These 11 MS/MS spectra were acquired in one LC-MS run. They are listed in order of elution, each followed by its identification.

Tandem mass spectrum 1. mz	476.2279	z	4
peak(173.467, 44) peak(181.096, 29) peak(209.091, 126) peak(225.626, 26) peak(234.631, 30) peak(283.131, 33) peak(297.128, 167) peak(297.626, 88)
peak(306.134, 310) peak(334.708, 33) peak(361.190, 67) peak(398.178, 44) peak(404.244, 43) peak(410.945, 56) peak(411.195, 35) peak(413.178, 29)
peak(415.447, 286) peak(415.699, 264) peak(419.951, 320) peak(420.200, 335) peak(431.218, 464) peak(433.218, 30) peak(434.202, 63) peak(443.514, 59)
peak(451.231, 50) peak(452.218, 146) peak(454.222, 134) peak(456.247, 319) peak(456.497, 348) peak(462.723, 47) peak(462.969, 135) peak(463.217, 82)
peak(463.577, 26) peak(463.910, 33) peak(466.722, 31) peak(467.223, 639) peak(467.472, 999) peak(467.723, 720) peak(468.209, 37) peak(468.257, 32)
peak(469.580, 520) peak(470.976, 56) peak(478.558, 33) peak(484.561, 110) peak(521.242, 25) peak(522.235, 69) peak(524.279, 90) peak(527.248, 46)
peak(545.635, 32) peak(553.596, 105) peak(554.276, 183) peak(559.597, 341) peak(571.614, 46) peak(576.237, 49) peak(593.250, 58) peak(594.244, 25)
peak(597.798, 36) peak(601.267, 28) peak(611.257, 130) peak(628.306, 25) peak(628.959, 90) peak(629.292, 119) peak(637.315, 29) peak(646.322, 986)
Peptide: QPPGAC[Carbamidomethyl]PSSLPSHGSSHAK [0.90]
Chemical formula: C79H124N26O27S | Monoisotopic mass: 1900.8850 Da | Precursor mass error: -1.3 ppm | Intensity explained: 34% | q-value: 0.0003 | Residues whose order the peaks leave open: Q1-P2, G4-A5, S9-L10, P11-K19
Assignments: 209.091 (b2-NH3) | 419.951 (y17++++) | 420.200 (y17++++ M+1) | 431.218 (y13+++) | 433.218 (b5-H2O) | 434.202 (b5-NH3) | 451.231 (b5) | 454.222 (y9++) | 484.561 (y14+++) | 527.248 (y16+++) | 554.276 (y11++) | 559.597 (y17+++) | 593.250 (b6-H2O) | 597.798 (y12++) | 611.257 (b6) | 637.315 (y13-H2O++) | 646.322 (y13++)

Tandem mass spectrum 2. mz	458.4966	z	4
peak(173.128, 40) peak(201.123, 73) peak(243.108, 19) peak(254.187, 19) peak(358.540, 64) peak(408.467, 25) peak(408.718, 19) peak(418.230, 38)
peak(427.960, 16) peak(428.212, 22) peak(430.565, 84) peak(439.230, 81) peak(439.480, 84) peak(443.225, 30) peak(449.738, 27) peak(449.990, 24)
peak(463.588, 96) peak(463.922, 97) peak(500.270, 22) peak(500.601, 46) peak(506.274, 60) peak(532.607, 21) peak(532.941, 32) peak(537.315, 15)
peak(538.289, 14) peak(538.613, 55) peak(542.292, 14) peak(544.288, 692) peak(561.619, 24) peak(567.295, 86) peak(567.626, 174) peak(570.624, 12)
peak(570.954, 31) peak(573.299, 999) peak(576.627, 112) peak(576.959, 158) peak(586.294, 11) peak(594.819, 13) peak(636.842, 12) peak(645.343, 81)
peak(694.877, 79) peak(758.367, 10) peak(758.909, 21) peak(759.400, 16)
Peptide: ISNQVTDSSRERPITK [0.90]
Chemical formula: C75H131N25O28 | Monoisotopic mass: 1829.9595 Da | Precursor mass error: -1.2 ppm | Intensity explained: 69% | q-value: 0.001 | Residues whose order the peaks leave open: S8-K16
Assignments: 173.128 (a2) | 201.123 (b2) | 243.108 (internal NQ) | 358.540 (y9+++) | 408.467 (y14++++) | 408.718 (y14++++ M+1) | 430.565 (y11+++) | 443.225 (b4) | 463.588 (y12+++) | 463.922 (y12+++ M+1) | 506.274 (y13+++) | 542.292 (b5) | 544.288 (y14+++) | 573.299 (y15+++) | 594.819 (y10++) | 645.343 (y11++) | 694.877 (y12++) | 758.367 (b7) | 758.909 (y13++)

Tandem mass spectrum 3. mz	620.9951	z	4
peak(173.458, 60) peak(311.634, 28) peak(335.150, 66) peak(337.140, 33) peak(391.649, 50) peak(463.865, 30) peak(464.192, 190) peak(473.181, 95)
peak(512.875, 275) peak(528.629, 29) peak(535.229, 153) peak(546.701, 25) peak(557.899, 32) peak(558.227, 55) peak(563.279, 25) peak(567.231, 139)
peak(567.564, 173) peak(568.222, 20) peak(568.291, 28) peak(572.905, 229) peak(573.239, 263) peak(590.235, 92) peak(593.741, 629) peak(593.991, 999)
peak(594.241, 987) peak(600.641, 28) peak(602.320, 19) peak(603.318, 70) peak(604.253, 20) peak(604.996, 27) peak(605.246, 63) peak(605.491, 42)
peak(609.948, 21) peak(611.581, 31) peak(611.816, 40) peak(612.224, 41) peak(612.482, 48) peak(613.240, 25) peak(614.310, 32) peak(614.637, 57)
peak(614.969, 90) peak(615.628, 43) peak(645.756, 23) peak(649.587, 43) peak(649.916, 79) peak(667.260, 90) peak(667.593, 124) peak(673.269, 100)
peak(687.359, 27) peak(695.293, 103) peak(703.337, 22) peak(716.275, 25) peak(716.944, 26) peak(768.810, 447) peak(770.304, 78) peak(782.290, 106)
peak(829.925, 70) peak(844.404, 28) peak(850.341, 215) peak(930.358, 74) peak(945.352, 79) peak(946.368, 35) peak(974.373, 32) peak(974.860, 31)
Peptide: DLHQNC[Carbamidomethyl]PHC[Carbamidomethyl]QVM[Oxidation]YC[Carbamidomethyl]SAEC[Carbamidomethyl]R [0.90]
Chemical formula: C97H149N33O34S5 | Monoisotopic mass: 2479.9548 Da | Precursor mass error: -1.4 ppm | Intensity explained: 37% | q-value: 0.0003 | Residues whose order the peaks leave open: D1-Q10, C18-R19
Assignments: 311.634 (y5++) | 335.150 (y2) | 391.649 (y6++) | 463.865 (b11+++) | 464.192 (y3) | 473.181 (y7++) | 512.875 (b12+++) | 535.229 (y4) | 546.701 (y8++) | 567.231 (b13+++) | 567.564 (b13+++ M+1) | 604.253 (y5-H2O) | 604.996 (precursor-CH4SO++++) | 605.246 (precursor-CH4SO++++ M+1) | 605.491 (precursor-CH4SO++++ M+2) | 645.756 (b10++) | 649.587 (b15+++) | 649.916 (b15+++ M+1) | 673.269 (b16+++) | 695.293 (b11++) | 716.275 (b17+++) | 768.810 (b12++) | 782.290 (y6) | 850.341 (b13++) | 930.358 (b14++) | 945.352 (y7)

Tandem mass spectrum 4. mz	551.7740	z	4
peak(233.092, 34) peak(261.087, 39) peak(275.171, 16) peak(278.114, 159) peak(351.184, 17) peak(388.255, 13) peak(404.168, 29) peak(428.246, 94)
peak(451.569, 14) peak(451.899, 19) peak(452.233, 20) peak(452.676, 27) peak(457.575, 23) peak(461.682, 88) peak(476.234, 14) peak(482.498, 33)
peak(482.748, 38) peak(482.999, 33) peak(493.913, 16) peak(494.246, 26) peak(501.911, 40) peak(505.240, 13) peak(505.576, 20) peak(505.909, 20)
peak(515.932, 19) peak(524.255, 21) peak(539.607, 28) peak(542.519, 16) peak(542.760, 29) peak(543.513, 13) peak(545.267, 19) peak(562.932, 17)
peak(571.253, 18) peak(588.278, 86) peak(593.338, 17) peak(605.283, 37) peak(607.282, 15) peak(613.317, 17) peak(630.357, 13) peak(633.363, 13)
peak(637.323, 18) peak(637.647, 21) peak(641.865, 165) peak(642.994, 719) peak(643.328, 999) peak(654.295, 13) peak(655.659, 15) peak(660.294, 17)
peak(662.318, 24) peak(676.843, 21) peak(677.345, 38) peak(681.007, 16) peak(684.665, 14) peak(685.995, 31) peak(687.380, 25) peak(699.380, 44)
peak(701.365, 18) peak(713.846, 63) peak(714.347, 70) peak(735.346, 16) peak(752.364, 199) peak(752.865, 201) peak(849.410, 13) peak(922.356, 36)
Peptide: SRSDVDM[Oxidation]DPGSATAVLGPTRR [0.90]
Chemical formula: C88H150N30O34S | Monoisotopic mass: 2203.0651 Da | Precursor mass error: +0.8 ppm | Intensity explained: 13% | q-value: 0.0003 | Residues whose order the peaks leave open: S1-V5, G10-R21
Assignments: 404.168 (b7++) | 428.246 (y13+++) | 452.676 (b8-H2O++) | 461.682 (b8++) | 545.267 (b5) | 593.338 (y12++) | 641.865 (y13++) | 660.294 (b6) | 699.380 (y14++) | 922.356 (b8)

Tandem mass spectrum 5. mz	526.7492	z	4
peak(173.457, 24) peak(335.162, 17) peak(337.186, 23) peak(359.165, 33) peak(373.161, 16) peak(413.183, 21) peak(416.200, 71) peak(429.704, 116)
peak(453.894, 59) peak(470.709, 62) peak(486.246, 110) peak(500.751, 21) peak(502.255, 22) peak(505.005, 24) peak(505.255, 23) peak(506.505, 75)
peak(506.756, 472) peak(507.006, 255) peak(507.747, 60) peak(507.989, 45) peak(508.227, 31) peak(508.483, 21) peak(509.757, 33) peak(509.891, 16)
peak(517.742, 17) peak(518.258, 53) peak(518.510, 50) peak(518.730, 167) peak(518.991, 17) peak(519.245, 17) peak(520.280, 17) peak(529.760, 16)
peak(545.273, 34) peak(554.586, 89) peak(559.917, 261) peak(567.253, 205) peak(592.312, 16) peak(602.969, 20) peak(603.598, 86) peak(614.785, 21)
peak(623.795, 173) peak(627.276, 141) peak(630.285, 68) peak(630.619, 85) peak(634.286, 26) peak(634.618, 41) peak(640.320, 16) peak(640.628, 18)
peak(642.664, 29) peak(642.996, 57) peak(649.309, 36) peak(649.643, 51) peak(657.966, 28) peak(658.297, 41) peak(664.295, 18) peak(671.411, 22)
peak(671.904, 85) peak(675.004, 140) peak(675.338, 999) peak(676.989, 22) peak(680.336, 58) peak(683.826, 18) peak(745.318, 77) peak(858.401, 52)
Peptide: SADKDPMLLSGTHVM[Oxidation]EGSGR [0.90]
Chemical formula: C85H142N26O32S2 | Monoisotopic mass: 2102.9725 Da | Precursor mass error: -2.3 ppm | Intensity explained: 22% | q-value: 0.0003 | Residues whose order the peaks leave open: S1-A2, D3-M7, G11-R20
Assignments: 359.165 (y4-NH3) | 373.161 (b7++) | 416.200 (y12+++) | 429.704 (b8++) | 453.894 (y13+++) | 486.246 (b9++) | 529.760 (b10++) | 567.253 (y11++) | 614.785 (y12-H2O++) | 623.795 (y12++) | 649.309 (y18+++) | 649.643 (y18+++ M+1) | 680.336 (y13++) | 745.318 (b7) | 858.401 (b8)

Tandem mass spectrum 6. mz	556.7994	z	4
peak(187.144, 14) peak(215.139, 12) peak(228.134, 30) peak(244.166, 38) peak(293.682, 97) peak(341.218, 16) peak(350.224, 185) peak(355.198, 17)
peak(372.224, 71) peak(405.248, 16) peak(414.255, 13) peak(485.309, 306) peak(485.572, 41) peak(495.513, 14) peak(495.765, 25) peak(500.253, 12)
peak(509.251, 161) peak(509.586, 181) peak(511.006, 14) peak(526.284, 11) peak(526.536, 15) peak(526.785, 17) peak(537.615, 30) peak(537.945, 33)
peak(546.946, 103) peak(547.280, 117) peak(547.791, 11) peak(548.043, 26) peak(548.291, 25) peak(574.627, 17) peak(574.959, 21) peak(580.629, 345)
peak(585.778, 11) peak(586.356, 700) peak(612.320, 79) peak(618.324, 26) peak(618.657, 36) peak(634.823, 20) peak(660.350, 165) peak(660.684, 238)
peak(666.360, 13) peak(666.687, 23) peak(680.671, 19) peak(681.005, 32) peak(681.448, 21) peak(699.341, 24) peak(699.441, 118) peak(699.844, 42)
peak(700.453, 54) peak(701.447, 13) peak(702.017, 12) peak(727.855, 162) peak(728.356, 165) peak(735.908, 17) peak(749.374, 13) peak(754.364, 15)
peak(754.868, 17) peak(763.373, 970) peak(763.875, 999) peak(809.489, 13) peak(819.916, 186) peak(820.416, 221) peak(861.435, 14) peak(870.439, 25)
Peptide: INPLHQHEDIAEGAITIQPK [0.90]
Chemical formula: C98H158N28O31 | Monoisotopic mass: 2223.1648 Da | Precursor mass error: +1.7 ppm | Intensity explained: 84% | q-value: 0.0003 | Residues whose order the peaks leave open: I1-N2, P3-A11, P19-K20
Assignments: 187.144 (internal IT-CO) | 215.139 (internal IT) | 228.134 (b2) | 244.166 (y2) | 293.682 (y5++) | 341.218 (y6-H2O++) | 350.224 (y6++) | 355.198 (y3-NH3) | 372.224 (y3) | 405.248 (y8-H2O++) | 414.255 (y8++) | 485.309 (y4) | 485.572 (b13+++) | 509.251 (b14+++) | 509.586 (b14+++ M+1) | 546.946 (b15+++) | 547.280 (b15+++ M+1) | 580.629 (b16+++) | 586.356 (y5) | 618.324 (b17+++) | 618.657 (b17+++ M+1) | 634.823 (b11++) | 699.341 (b12++) | 699.441 (y6) | 727.855 (b13++) | 728.356 (b13++ M+1) | 754.364 (b14-H2O++) | 754.868 (b14-NH3++) | 763.373 (b14++) | 763.875 (b14++ M+1) | 809.489 (y8-H2O) | 819.916 (b15++) | 820.416 (b15++ M+1) | 861.435 (b16-H2O++) | 870.439 (b16++)

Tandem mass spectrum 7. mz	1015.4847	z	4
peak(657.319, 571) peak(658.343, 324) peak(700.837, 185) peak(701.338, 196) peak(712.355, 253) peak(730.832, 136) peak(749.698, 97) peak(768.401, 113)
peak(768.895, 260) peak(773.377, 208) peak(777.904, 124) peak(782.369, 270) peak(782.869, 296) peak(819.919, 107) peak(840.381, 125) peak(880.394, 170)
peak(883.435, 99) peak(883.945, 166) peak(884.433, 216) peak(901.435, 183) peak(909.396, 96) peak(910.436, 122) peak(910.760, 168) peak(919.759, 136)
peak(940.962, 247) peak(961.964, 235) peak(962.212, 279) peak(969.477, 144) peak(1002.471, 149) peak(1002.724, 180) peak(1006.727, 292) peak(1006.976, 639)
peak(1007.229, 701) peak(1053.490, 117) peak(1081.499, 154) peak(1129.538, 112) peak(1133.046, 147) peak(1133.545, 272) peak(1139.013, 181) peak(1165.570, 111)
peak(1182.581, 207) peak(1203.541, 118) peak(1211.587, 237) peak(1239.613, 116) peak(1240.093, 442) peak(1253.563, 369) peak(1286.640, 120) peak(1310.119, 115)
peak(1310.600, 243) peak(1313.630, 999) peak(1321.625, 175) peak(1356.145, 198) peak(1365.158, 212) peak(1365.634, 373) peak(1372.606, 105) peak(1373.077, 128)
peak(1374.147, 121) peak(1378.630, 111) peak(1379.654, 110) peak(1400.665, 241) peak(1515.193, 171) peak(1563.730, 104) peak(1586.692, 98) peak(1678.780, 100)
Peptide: QSPDHPTLGASVLHITENGPTEVDYSPSDIQDSSLSHK [0.90]
Chemical formula: C173H268N48O65 | Monoisotopic mass: 4057.9141 Da | Precursor mass error: -1.1 ppm | Intensity explained: 54% | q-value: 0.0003 | Residues whose order the peaks leave open: Q1-H5, P6-L13, T16-N18, G19-D24, P27-S28, D29-I30, S33-K38
Assignments: 657.319 (y12++) | 658.343 (y6) | 700.837 (y13++) | 701.338 (y13++ M+1) | 712.355 (b14-NH3++) | 768.401 (b15-H2O++) | 768.895 (b15-NH3++) | 773.377 (y7) | 782.369 (y14++) | 782.869 (y14++ M+1) | 883.435 (y8-H2O) | 883.945 (b17-NH3++) | 901.435 (y8) | 940.962 (b18-NH3++) | 969.477 (b19-NH3++) | 1053.490 (b30+++) | 1081.499 (y20++) | 1129.538 (y10) | 1133.046 (b22-NH3++) | 1133.545 (b22-NH3++ M+1) | 1165.570 (y33+++) | 1182.581 (b23-NH3++) | 1239.613 (b24-H2O++) | 1240.093 (b24-NH3++) | 1253.563 (y23++) | 1286.640 (b13-NH3) | 1310.119 (y24++) | 1313.630 (y12) | 1321.625 (b25-NH3++) | 1378.630 (y25++) | 1400.665 (y13) | 1563.730 (y14)

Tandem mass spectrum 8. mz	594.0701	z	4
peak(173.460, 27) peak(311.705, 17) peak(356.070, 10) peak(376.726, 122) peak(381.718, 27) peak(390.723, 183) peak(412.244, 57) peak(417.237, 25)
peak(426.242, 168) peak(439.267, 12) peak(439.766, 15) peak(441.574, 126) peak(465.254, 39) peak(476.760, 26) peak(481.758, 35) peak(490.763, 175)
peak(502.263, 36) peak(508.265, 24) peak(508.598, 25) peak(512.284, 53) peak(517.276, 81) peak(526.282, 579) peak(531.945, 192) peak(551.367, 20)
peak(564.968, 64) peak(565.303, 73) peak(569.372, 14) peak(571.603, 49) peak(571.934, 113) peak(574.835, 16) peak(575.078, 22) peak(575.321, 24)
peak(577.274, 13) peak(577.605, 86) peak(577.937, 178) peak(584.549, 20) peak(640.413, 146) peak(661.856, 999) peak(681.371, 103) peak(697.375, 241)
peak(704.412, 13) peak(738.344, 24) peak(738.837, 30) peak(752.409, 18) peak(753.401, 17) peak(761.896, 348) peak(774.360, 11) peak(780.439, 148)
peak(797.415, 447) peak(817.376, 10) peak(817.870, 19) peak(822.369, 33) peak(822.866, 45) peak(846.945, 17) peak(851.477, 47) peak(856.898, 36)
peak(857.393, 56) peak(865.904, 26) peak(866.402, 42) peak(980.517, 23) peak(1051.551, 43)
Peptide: FRLTYVAEAPELTQGLSNVHK [0.90]
Chemical formula: C107H169N29O32 | Monoisotopic mass: 2372.2488 Da | Precursor mass error: +1.0 ppm | Intensity explained: 74% | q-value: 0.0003 | Residues whose order the peaks leave open: F1-Y5, P10-K21
Assignments: 381.718 (b6-H2O++) | 390.723 (b6++) | 417.237 (b7-H2O++) | 426.242 (b7++) | 441.574 (y12+++) | 465.254 (y13+++) | 481.758 (b8-H2O++) | 490.763 (b8++) | 508.265 (y14+++) | 508.598 (y14+++ M+1) | 517.276 (b9-H2O++) | 526.282 (b9++) | 531.945 (y15+++) | 564.968 (y16+++) | 565.303 (y16+++ M+1) | 661.856 (y12++) | 681.371 (b5) | 697.375 (y13++) | 761.896 (y14++) | 780.439 (b6) | 797.415 (y15++) | 846.945 (y16++) | 851.477 (b7) | 980.517 (b8) | 1051.551 (b9)

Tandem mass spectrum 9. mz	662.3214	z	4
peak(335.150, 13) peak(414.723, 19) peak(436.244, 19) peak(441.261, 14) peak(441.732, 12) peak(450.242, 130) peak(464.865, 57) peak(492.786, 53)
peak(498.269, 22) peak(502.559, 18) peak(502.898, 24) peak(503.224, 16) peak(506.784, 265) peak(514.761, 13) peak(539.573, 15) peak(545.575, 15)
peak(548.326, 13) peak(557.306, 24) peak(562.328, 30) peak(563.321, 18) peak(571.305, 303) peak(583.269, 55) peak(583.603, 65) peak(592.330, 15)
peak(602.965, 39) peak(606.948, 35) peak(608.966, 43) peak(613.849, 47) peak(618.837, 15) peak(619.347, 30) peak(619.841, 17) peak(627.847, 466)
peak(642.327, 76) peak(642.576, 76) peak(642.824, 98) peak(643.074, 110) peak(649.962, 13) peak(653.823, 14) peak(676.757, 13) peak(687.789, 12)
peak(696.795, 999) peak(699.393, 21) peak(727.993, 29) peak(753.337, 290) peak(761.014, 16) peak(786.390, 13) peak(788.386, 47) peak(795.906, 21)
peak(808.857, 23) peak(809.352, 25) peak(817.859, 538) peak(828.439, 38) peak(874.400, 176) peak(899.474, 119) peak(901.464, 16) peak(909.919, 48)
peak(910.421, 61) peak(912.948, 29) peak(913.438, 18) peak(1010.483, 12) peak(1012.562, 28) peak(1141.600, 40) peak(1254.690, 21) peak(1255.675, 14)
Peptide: IRNLMAEALEIPVTDHTYEDC[Carbamidomethyl]R [0.90]
Chemical formula: C112H180N32O38S2 | Monoisotopic mass: 2645.2578 Da | Precursor mass error: -0.5 ppm | Intensity explained: 80% | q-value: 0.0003 | Residues whose order the peaks leave open: I1-A6, P12-D20, C21-R22
Assignments: 335.150 (y2) | 414.723 (b7++) | 441.732 (b8-NH3++) | 450.242 (b8++) | 464.865 (y11+++) | 498.269 (b9-NH3++) | 502.559 (y12+++) | 502.898 (y12+++ M+1) | 506.784 (b9++) | 545.575 (y13+++) | 571.305 (b10++) | 583.269 (y14+++) | 583.603 (y14+++ M+1) | 606.948 (y15+++) | 618.837 (b11-H2O++) | 627.847 (b11++) | 649.962 (y16+++) | 687.789 (y11-H2O++) | 696.795 (y11++) | 699.393 (b6) | 753.337 (y12++) | 808.857 (y13-H2O++) | 809.352 (y13-NH3++) | 817.859 (y13++) | 828.439 (b7) | 874.400 (y14++) | 899.474 (b8) | 909.919 (y15++) | 910.421 (y15++ M+1) | 1012.562 (b9) | 1141.600 (b10) | 1254.690 (b11)

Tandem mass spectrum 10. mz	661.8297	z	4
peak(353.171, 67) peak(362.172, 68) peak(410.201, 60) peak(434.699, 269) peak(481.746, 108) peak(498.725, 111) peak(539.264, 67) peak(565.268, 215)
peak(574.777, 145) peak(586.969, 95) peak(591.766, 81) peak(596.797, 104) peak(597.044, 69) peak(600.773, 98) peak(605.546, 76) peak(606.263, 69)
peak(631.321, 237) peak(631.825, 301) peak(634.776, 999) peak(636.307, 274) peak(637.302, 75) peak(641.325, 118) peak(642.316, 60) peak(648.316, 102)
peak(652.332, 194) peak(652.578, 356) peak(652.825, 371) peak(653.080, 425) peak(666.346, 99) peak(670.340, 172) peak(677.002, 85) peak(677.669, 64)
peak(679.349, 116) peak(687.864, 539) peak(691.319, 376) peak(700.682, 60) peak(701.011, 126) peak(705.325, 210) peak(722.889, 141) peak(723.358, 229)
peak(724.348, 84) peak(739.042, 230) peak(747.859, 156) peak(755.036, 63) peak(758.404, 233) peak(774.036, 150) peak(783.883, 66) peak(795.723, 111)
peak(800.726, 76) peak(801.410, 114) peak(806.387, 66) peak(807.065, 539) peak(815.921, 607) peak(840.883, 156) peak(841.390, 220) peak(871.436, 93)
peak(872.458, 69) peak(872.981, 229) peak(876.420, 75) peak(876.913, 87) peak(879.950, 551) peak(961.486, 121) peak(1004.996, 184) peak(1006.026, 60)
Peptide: HQADIASYQDAIQQLDSELRNTK [0.90]
Chemical formula: C111H178N34O41 | Monoisotopic mass: 2643.2889 Da | Precursor mass error: +0.3 ppm | Intensity explained: 33% | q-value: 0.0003 | Residues whose order the peaks leave open: H1-I5, Q13-L15, D16-K23
Assignments: 353.171 (b7-H2O++) | 362.172 (b7++) | 434.699 (b8-H2O++) | 481.746 (y8++) | 498.725 (b9-H2O++) | 565.268 (b5) | 586.969 (y15+++) | 591.766 (b11-H2O++) | 600.773 (b11++) | 636.307 (b6) | 641.325 (y16+++) | 666.346 (y11++) | 670.340 (y17+++) | 705.325 (b7-H2O) | 722.889 (y12++) | 758.404 (y13++) | 815.921 (y14++) | 871.436 (y15-NH3++) | 879.950 (y15++) | 961.486 (y16++) | 1004.996 (y17++)

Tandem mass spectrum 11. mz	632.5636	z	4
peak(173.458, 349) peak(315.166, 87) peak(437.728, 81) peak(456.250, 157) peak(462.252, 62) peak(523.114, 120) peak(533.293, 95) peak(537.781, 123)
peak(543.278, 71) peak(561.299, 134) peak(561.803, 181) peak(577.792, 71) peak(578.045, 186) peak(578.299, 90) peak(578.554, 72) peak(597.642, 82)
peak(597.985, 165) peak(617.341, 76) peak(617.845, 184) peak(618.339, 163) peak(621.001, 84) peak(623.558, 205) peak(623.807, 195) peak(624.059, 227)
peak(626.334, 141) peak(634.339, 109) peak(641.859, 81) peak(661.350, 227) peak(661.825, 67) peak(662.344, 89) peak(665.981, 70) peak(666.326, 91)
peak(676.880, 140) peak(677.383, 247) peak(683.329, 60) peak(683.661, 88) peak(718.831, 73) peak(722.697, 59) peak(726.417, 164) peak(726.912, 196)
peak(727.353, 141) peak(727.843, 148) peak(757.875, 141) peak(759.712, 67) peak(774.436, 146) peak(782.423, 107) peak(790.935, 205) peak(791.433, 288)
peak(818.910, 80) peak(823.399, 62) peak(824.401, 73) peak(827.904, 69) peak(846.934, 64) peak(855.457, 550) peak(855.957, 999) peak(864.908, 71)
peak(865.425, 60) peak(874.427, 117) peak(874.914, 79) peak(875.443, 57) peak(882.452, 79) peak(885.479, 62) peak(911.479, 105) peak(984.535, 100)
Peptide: AERLAFGESLMTHAMTFTAVSEK [0.90]
Chemical formula: C110H175N29O35S2 | Monoisotopic mass: 2526.2247 Da | Precursor mass error: +0.2 ppm | Intensity explained: 14% | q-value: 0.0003 | Residues whose order the peaks leave open: A1-E8, S9-L10, T12-A14, T16-F17, V20-K23
Assignments: 437.728 (b8++) | 462.252 (y4) | 533.293 (y5) | 537.781 (b10++) | 634.339 (y6) | 661.825 (y12++) | 718.831 (y13-NH3++) | 727.353 (y13++) | 757.875 (b14++) | 823.399 (b15++) | 864.908 (b16-H2O++) | 865.425 (y8-NH3) | 874.427 (b8) | 882.452 (y8)

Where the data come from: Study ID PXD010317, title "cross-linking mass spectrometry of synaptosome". Biological source: Mus musculus. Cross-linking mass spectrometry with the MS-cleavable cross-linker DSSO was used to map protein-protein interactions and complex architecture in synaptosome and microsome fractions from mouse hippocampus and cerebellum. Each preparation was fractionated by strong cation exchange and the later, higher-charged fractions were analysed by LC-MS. Proteins were cut into peptides with trypsin. The instrument in this experiment was LTQ Orbitrap Elite; ions were fragmented by CID.